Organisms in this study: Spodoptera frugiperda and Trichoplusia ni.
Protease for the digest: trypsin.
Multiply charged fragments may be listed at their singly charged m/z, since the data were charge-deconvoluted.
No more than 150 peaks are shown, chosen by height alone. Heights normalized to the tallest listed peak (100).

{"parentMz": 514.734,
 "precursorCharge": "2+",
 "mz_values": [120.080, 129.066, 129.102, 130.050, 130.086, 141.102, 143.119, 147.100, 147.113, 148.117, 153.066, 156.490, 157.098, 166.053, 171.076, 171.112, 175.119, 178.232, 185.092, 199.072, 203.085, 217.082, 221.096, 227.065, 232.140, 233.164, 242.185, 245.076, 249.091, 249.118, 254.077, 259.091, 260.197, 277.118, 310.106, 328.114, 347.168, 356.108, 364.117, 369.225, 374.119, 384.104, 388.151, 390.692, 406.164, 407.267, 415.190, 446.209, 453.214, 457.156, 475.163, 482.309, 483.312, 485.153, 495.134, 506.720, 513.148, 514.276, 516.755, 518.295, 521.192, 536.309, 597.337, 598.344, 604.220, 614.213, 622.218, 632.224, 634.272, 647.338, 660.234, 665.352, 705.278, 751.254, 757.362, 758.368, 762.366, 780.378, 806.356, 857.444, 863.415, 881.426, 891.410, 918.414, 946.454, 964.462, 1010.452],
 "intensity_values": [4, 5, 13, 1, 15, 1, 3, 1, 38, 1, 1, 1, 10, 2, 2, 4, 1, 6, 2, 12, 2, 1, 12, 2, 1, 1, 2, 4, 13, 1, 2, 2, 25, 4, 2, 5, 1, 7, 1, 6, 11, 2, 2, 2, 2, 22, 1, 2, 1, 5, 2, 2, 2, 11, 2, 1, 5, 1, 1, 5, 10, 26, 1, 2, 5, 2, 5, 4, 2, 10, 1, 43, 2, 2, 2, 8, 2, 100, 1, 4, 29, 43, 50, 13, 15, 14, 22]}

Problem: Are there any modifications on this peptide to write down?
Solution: Yes, oxidation on M1.

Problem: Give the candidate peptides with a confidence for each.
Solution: M[+15.9949]TDEEFLK, 99%

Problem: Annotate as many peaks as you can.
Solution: 120.08 = imm. F | 129.10 = y1-H2O+ | 130.09 = y1-NH3+ | 147.11 = y1+ | 148.12 = y1+ iso1 | 185.09 = b2-CH4SO+ | 199.07 = internal TD-H2O | 217.08 = internal TD | 221.10 = a2+ | 227.07 = internal DE-H2O | 242.19 = y2-H2O+ | 245.08 = internal DE | 249.09 = b2+ | 259.09 = internal EE | 260.20 = y2+ | 277.12 = internal EF | 356.11 = internal DEE-H2O | 364.12 = b3+ | 374.12 = internal DEE | 388.15 = internal EEF-H2O | 390.69 = y6++ | 406.16 = internal EEF | 407.27 = y3+ | 518.30 = y4-H2O+ | 521.19 = internal DEEF | 536.31 = y4+ | 647.34 = y5-H2O+ | 665.35 = y5+ | 705.28 = b6-CH4SO+ | 762.37 = y6-H2O+ | 780.38 = y6+ | 863.42 = y7-H2O+ | 881.43 = y7+

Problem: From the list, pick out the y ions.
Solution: y1, y2, y3, y4, y5, y6 and y7.